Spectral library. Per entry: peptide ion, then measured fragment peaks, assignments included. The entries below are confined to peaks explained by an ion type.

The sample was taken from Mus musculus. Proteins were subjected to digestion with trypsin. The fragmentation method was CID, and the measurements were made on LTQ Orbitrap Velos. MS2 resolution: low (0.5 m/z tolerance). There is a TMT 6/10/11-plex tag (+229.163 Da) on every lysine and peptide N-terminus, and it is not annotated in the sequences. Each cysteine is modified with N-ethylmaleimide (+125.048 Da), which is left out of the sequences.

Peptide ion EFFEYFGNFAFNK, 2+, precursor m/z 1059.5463
<pre>
(376.29,746) = y1
(637.31,622) = y3
(782.39,770) = b4
(945.47,938) = b5
(1050.74,843) = prec-H2O++
(1092.51,824) = b6
(1173.56,1000) = y8
(1263.55,841) = b8
(1336.63,668) = y9
(1337.63,576) = y9 isotope
</pre>
Assignment confidence: 99%

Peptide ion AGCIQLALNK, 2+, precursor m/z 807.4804
<pre>
(301.13,135) = b1
(376.26,372) = y1
(490.31,266) = y2
(586.30,356) = b3
(603.46,353) = y3
(671.38,175) = a4
(674.37,584) = y4
(699.36,361) = b4
(787.47,667) = y5
(788.62,178) = y5 isotope
(798.89,1000) = prec-H2O++
(827.43,533) = b5
(828.48,124) = b5 isotope
(898.51,121) = y6-NH3
(915.54,458) = y6
(1011.61,617) = b7
(1012.53,124) = b7 isotope
(1028.59,266) = y7
(1124.55,636) = b8
(1238.72,178) = b9
(1256.58,250) = y8
(1313.68,329) = y9
</pre>
Assignment confidence: 99%